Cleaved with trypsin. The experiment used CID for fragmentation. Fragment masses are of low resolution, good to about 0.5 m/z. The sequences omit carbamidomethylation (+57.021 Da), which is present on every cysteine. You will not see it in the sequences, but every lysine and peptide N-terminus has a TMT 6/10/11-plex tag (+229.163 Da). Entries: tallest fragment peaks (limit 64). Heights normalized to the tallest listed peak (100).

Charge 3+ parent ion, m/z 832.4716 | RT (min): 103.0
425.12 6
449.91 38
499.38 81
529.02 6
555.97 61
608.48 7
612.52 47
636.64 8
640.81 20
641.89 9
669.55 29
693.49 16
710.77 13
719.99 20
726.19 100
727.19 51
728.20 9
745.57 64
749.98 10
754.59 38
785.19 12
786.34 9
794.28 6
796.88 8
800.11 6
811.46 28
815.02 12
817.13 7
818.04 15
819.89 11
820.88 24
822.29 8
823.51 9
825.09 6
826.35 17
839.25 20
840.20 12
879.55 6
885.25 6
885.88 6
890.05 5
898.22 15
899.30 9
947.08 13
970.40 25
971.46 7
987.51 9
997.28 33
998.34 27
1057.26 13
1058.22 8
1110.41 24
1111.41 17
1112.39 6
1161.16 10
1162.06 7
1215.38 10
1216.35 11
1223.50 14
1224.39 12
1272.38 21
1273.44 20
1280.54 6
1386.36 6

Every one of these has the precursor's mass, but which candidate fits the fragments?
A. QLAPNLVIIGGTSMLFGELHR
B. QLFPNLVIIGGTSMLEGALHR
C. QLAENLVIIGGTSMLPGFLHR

The answer is C.

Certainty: confident
Labelled peaks:
  726.19 y6
  727.19 y6 isotope
  997.28 b7
  998.34 b7 isotope
  970.40 y8
  1110.41 b8
  1272.38 y12
  640.81 b10 2+
  1273.44 y12 isotope
  719.99 b12 2+
  839.25 y7
  826.35 prec-H2O 3+
  1111.41 b8 isotope
  693.49 y13 2+
  898.22 b6
  1223.50 b9
  1057.26 y9
  710.77 b12-H2O 2+
  1224.39 b9 isotope
  785.19 b5
  840.20 y7 isotope
  819.89 b14-H2O 2+
  749.98 y14 2+
  1161.16 b20 2+
  1215.38 y11
  899.30 b6 isotope
  822.29 y7-NH3
  636.64 y12 2+
  1058.22 y9 isotope
  971.46 y8 isotope
  1280.54 b10
  529.02 y9 2+
  885.25 b15 2+
  425.12 y3